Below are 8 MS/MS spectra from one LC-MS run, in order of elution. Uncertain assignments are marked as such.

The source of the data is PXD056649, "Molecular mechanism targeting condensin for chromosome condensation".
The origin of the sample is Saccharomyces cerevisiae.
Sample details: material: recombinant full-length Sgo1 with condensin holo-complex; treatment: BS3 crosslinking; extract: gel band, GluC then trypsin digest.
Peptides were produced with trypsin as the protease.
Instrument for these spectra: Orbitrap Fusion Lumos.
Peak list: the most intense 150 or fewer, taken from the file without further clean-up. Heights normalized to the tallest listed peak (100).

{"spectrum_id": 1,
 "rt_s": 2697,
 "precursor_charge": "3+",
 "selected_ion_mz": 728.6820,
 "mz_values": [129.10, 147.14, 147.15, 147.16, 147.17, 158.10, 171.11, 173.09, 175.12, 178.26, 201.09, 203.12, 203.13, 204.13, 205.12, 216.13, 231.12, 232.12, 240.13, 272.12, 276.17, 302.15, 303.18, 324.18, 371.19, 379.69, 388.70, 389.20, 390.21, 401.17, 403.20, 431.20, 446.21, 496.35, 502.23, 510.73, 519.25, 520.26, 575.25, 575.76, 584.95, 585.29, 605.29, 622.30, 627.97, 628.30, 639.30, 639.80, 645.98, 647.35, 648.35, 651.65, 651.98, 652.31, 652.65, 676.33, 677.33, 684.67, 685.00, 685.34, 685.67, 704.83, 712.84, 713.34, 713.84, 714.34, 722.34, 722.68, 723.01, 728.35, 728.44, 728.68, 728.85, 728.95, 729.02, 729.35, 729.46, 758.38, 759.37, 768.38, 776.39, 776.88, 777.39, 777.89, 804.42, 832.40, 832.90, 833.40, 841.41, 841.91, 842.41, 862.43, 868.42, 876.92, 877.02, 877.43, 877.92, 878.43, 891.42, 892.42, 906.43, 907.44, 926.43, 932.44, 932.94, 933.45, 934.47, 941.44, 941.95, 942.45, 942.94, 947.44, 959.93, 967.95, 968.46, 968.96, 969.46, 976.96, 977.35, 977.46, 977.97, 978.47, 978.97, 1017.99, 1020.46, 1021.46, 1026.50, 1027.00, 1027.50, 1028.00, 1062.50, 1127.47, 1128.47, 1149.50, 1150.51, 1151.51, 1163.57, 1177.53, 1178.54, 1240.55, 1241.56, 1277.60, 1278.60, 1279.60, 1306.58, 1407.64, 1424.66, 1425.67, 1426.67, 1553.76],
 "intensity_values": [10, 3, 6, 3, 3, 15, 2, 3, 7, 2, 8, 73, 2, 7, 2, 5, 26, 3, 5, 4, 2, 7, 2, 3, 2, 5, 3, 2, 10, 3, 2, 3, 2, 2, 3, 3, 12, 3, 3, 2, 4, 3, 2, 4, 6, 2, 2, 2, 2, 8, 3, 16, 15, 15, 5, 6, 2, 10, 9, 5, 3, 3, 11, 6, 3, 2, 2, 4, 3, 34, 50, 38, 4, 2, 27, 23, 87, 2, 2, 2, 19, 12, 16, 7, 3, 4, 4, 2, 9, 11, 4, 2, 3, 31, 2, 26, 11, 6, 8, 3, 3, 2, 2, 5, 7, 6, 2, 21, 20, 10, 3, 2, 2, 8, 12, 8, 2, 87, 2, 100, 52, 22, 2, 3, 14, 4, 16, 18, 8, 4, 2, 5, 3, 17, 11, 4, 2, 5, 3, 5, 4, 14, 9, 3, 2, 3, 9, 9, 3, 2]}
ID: not identified
Precursor neutral mass: 2183.024 Da

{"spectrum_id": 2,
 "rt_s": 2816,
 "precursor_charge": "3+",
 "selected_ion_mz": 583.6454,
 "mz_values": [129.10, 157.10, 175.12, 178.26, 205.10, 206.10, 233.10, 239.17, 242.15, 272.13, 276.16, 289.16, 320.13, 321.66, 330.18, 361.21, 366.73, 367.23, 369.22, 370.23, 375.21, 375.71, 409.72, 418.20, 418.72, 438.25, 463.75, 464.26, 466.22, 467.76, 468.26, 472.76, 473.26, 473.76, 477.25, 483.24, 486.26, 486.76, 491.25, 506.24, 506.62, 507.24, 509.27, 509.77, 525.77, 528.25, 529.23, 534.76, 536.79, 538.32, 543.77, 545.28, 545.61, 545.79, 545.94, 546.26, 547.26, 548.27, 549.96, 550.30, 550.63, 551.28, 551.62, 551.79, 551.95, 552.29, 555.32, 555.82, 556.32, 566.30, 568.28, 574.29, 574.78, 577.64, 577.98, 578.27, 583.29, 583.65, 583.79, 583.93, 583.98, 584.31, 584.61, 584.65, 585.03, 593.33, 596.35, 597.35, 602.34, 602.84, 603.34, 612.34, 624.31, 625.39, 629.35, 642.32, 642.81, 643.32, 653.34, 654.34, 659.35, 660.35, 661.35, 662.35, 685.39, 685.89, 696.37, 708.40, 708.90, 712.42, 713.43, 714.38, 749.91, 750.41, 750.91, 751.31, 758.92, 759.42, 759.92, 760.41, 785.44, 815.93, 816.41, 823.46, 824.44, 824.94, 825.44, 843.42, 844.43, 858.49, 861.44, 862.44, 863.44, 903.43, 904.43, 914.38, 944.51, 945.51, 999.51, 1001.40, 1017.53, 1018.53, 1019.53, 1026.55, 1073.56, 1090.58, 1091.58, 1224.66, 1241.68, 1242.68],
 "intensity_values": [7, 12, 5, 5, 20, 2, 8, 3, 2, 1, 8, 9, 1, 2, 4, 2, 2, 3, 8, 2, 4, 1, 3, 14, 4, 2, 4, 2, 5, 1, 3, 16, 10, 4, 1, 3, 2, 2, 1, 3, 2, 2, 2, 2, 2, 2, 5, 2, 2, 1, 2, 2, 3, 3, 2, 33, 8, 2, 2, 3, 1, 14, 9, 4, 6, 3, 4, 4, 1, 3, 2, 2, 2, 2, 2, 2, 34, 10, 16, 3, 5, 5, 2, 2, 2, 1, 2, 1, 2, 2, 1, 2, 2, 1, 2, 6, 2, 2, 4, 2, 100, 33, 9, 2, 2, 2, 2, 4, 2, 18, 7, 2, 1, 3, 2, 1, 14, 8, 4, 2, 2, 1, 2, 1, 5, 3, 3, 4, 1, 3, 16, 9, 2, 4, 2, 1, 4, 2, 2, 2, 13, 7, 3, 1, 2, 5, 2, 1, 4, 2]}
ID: unassigned
Precursor neutral mass: 1747.914 Da

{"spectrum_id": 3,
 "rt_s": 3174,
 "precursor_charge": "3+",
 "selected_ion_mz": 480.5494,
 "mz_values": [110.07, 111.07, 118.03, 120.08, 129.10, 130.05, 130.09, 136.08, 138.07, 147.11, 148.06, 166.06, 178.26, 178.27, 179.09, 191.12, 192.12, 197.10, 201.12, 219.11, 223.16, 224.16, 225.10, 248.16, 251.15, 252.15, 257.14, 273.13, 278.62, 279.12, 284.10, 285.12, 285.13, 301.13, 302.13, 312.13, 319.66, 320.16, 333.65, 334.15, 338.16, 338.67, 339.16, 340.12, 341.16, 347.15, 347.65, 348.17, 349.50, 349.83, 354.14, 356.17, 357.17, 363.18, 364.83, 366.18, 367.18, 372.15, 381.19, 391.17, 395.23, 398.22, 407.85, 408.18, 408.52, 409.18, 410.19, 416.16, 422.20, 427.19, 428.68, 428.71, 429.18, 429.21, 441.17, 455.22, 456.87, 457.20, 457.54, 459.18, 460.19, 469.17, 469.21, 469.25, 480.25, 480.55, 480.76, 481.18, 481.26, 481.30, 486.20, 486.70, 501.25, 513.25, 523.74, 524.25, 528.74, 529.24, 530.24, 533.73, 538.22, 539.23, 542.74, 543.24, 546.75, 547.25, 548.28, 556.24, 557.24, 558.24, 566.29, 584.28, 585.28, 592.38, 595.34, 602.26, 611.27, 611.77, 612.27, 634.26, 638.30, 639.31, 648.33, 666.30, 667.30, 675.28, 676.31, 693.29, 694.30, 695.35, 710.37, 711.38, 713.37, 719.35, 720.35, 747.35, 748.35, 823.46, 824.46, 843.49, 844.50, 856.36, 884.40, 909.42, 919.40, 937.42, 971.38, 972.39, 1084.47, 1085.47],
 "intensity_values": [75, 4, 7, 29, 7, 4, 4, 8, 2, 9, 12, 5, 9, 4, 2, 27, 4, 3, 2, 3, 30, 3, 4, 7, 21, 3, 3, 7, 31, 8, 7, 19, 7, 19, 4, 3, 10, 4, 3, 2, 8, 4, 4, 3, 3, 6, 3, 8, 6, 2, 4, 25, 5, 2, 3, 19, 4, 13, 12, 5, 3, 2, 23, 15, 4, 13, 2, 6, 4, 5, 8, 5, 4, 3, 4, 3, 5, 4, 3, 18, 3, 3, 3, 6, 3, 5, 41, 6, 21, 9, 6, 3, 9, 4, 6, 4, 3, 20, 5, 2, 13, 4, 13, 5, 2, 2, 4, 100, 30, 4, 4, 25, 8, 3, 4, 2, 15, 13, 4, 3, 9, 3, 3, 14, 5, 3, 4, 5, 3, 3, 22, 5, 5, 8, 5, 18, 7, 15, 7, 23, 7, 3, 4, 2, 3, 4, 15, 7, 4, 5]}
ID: no confident match
Precursor neutral mass: 1438.626 Da

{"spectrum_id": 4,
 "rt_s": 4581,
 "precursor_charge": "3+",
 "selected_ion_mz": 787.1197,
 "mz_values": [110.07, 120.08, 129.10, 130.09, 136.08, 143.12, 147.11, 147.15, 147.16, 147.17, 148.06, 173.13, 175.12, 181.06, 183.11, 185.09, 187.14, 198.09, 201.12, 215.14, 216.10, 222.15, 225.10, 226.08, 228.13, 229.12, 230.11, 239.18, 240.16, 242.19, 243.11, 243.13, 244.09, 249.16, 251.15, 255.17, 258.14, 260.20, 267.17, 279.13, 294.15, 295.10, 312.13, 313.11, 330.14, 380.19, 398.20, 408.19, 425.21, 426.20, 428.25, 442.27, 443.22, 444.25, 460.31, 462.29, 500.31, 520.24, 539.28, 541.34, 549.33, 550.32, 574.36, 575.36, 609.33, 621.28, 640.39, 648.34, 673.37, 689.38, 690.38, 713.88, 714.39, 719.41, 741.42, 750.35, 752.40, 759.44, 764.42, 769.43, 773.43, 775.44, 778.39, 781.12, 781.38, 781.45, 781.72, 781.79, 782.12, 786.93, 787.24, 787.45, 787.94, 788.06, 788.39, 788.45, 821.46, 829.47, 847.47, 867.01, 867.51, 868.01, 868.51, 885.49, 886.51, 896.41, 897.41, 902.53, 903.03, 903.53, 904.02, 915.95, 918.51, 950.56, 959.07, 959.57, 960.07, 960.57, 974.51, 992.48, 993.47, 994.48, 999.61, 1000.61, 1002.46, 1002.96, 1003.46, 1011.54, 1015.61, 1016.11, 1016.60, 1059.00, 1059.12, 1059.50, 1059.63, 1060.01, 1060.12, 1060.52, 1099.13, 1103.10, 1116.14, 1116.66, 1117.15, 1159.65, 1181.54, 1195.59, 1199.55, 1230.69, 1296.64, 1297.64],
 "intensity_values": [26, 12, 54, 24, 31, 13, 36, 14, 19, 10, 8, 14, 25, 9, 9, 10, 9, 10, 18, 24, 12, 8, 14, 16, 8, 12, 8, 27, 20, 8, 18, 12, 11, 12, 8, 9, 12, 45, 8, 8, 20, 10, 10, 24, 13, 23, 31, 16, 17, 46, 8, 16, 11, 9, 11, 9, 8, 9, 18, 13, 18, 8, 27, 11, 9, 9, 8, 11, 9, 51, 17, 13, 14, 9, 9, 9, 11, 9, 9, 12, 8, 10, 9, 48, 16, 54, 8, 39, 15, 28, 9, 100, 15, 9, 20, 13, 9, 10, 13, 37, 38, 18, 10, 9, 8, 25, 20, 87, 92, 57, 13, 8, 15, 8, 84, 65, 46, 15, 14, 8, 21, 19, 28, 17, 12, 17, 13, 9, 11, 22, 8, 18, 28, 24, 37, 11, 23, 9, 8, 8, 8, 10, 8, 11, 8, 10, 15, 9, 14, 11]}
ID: none found
Precursor neutral mass: 2358.337 Da

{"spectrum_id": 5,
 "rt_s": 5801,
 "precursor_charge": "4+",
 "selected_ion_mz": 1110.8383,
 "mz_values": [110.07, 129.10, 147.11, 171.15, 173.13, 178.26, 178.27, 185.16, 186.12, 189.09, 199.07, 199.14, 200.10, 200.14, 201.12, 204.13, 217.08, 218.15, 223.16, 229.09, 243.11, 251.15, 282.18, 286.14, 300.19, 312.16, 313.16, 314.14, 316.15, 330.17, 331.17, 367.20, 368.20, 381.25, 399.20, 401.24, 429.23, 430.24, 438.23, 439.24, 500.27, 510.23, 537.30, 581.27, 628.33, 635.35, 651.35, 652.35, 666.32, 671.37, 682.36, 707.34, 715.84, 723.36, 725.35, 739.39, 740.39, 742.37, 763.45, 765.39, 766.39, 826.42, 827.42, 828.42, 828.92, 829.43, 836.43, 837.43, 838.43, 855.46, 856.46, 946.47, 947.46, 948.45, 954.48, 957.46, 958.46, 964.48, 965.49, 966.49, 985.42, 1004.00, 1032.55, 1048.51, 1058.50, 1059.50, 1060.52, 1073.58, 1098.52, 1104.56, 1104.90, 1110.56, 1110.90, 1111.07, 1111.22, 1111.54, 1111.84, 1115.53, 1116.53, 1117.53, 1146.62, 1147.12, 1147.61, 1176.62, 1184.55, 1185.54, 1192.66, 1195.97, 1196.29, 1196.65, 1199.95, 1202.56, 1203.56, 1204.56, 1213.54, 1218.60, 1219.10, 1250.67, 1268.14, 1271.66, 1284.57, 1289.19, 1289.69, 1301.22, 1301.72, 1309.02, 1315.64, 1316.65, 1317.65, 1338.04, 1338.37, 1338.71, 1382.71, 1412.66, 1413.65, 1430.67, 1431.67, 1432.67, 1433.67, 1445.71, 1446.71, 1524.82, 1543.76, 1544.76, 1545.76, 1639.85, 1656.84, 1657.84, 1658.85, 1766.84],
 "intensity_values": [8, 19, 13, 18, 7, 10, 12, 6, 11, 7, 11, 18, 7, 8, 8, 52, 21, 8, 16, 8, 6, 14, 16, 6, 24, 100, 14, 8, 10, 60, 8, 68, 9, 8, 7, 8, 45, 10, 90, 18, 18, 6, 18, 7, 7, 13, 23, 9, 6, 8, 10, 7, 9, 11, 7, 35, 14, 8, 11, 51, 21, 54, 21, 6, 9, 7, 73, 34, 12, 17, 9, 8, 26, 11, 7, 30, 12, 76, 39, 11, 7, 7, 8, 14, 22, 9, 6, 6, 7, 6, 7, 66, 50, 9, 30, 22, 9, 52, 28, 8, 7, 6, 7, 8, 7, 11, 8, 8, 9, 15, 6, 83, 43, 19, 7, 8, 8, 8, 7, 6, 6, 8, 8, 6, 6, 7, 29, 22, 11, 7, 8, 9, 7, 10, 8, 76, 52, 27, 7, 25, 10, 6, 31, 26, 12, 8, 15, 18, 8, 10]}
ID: unidentified
Precursor neutral mass: 4439.324 Da

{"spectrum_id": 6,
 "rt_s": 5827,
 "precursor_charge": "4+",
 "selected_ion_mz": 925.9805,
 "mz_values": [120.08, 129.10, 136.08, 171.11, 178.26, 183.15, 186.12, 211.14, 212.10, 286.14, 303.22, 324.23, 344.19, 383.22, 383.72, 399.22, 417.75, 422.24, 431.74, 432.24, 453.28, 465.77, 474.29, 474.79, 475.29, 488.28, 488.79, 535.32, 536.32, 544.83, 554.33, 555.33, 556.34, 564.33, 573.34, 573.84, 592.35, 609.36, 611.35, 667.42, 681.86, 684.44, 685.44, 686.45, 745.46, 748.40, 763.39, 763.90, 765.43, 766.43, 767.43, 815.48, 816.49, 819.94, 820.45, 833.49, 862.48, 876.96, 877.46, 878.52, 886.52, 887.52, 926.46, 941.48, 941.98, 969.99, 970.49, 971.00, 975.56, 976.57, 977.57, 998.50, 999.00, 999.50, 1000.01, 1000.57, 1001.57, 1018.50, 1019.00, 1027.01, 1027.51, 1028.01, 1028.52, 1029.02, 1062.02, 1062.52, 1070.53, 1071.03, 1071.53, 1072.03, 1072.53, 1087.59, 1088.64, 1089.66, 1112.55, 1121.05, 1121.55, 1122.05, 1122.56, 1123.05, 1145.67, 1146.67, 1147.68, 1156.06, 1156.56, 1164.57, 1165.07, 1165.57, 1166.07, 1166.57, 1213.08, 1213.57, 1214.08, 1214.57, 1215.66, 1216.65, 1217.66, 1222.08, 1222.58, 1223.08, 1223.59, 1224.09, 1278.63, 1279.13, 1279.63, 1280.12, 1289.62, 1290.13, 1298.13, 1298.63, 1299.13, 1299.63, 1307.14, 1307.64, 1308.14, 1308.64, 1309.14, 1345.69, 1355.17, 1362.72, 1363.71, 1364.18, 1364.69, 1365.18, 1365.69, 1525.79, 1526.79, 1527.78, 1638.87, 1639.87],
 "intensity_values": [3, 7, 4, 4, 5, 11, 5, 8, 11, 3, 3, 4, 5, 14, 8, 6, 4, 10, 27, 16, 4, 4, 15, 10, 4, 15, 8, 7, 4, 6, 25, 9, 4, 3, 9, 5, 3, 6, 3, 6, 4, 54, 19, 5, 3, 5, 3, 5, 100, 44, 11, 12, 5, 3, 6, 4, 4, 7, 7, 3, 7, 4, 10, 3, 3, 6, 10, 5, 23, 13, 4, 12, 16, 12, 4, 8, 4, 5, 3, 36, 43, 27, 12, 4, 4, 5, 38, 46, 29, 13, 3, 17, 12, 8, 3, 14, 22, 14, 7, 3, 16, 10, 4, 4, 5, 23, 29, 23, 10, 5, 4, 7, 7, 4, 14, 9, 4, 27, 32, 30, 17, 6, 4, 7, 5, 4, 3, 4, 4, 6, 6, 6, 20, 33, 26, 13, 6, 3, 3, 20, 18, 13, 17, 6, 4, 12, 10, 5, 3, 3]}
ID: unidentified
Precursor neutral mass: 3699.893 Da

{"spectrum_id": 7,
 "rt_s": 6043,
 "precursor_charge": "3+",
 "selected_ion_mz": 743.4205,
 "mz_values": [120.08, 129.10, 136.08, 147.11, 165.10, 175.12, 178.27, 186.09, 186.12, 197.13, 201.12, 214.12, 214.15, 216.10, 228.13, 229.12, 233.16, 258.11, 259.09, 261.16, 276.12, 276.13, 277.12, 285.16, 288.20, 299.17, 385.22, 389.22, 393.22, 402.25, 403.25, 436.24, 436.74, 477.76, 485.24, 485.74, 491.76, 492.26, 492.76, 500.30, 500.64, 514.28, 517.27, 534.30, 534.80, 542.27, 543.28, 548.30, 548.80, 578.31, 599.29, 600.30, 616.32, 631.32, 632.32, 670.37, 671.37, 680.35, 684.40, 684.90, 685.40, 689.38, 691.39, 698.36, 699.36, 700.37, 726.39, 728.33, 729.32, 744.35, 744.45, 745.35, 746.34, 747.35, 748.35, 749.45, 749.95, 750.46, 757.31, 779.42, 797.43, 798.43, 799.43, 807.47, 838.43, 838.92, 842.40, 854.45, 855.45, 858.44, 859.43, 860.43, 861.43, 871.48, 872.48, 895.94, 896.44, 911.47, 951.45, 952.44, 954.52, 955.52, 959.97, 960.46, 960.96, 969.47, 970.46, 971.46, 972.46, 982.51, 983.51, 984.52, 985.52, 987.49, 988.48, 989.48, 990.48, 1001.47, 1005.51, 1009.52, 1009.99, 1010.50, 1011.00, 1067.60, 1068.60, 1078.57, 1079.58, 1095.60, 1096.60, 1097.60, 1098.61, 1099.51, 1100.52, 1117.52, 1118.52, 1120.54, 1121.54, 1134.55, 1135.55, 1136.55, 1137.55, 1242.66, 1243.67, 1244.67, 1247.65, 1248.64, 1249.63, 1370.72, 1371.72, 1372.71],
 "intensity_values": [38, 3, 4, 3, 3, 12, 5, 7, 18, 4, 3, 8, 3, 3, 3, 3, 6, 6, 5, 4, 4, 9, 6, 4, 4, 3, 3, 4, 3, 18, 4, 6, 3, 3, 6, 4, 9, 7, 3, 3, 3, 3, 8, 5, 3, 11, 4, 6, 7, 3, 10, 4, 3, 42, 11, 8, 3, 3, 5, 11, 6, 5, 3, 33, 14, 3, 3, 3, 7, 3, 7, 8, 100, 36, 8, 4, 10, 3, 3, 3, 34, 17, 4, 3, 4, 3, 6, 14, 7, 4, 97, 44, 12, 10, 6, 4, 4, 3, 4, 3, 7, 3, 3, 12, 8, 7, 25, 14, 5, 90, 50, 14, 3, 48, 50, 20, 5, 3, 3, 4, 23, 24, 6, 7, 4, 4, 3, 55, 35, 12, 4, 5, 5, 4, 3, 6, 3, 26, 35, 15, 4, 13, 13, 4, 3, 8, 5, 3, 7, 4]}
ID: no confident match
Precursor neutral mass: 2227.240 Da

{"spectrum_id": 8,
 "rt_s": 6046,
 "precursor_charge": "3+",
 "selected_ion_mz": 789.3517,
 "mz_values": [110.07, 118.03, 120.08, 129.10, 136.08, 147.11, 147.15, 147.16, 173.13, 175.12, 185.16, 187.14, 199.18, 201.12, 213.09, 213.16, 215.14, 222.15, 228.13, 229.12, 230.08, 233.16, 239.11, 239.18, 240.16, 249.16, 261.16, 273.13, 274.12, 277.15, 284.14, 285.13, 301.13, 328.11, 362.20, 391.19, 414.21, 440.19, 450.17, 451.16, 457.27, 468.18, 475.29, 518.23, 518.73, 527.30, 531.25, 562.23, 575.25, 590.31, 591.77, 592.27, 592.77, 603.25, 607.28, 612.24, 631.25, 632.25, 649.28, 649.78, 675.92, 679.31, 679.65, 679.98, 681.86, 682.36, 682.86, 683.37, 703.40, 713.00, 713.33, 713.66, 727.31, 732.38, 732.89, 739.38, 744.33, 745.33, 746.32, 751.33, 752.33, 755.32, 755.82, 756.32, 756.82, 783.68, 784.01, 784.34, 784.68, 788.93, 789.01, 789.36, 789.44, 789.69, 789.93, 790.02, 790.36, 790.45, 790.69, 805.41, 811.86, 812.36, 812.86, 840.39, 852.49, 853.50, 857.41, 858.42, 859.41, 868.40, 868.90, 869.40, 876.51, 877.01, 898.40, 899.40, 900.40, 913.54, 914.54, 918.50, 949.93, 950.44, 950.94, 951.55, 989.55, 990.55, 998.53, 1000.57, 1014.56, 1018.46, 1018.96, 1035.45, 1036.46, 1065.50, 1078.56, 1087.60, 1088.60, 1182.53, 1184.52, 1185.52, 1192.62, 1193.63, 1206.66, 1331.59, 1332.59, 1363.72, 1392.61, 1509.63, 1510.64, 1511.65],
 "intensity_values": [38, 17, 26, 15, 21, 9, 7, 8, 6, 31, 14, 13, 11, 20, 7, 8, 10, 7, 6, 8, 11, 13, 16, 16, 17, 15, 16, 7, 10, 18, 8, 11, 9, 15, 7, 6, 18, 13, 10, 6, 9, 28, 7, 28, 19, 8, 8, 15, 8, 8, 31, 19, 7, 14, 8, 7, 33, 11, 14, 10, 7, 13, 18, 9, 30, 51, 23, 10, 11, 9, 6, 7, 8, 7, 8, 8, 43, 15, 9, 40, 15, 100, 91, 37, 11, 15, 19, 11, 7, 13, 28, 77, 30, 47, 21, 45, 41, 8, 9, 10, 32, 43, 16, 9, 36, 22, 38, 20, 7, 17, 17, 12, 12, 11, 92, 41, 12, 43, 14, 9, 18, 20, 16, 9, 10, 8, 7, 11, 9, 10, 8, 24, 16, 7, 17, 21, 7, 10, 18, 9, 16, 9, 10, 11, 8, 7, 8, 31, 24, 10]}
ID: no reliable match
Precursor neutral mass: 2365.033 Da